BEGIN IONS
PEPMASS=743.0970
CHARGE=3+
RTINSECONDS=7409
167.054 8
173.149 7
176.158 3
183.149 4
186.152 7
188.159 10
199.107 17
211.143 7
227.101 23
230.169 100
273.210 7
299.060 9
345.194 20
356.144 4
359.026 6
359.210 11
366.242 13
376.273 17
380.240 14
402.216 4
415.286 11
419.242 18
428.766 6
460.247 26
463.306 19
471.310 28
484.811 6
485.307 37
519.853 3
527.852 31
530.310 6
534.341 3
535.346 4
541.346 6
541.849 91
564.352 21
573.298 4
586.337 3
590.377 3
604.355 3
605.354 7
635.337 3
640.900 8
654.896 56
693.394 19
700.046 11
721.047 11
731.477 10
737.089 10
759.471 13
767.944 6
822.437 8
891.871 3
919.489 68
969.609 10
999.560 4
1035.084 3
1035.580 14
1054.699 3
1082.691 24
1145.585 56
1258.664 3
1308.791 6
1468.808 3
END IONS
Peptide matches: {"(tmt)-DGK(tmt)PLLPEPEETSK(tmt)": 0.99}
Modifications: a TMT 6/10/11-plex tag on the N-terminus, a TMT 6/10/11-plex tag on K3 and a TMT 6/10/11-plex tag on K14
Molecular formula: C91[13C]12H170N19[15N]3O31
Calculated mass: 2226.2716 Da
Precursor error: -1.1 ppm
Intensity explained: 74%
Cleavages seen: 13 of 13
Measured neutral mass: 2226.269 Da
Fragment ions: {"183.149": "int PL-CO", "199.107": "int PE-CO", "211.143": "int PL", "227.101": "int PE", "230.169": "cleaved tag", "345.194": "b1", "356.144": "int EPE", "376.273": "y1", "380.240": "b3 2+", "402.216": "b2", "415.286": "int GK(tmt)", "428.766": "b4 2+", "460.247": "y6 2+", "463.306": "y2", "485.307": "b5 2+", "541.849": "b6 2+", "564.352": "y3", "573.298": "y8 2+", "590.377": "b7 2+", "654.896": "b8 2+", "693.394": "y4", "731.477": "a3", "737.089": "precursor-H2O 3+", "759.471": "b3", "767.944": "b10 2+", "822.437": "y5", "919.489": "y6", "969.609": "b5", "1054.699": "a6", "1082.691": "b6", "1145.585": "y8", "1258.664": "y9", "1308.791": "b8", "1468.808": "y11"}

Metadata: Species in the dataset: Mus musculus and Rattus norvegicus. The digest was prepared with trypsin. Instrument for these spectra: Q Exactive HF.